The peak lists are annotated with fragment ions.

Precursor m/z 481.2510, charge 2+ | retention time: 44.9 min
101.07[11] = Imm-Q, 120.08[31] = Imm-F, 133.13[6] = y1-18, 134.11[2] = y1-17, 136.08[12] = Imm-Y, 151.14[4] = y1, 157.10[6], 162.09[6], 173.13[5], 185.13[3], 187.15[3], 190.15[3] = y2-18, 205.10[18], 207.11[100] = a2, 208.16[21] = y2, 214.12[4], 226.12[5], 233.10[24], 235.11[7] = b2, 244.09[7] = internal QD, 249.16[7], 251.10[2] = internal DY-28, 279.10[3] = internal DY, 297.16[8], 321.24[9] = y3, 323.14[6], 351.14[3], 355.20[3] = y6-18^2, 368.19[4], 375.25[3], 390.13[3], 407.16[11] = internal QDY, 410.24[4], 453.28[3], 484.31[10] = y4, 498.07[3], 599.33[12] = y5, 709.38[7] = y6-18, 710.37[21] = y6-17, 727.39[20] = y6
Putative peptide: SFQDYLGK[+4.0251]
How sure: confident
PTMs: a SILAC label on K8
Precursor error: +2.1 ppm
Bond coverage: 6 of 7

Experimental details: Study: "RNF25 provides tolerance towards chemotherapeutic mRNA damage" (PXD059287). This sample is of Homo sapiens origin. SILAC HAP1 lysates (RIPA, 500 mM NaCl, sonication) pooled 1:1:1, acetone precipitated, trypsin digested; diGly antibody or TiO2 enrichment, SCX fractionation, StageTips; nanoLC C18 55 cm, DDA top15 HCD on Orbitrap. Protein cleavage by trypsin. For these measurements the instrument was Q Exactive Plus and fragmentation was done by HCD.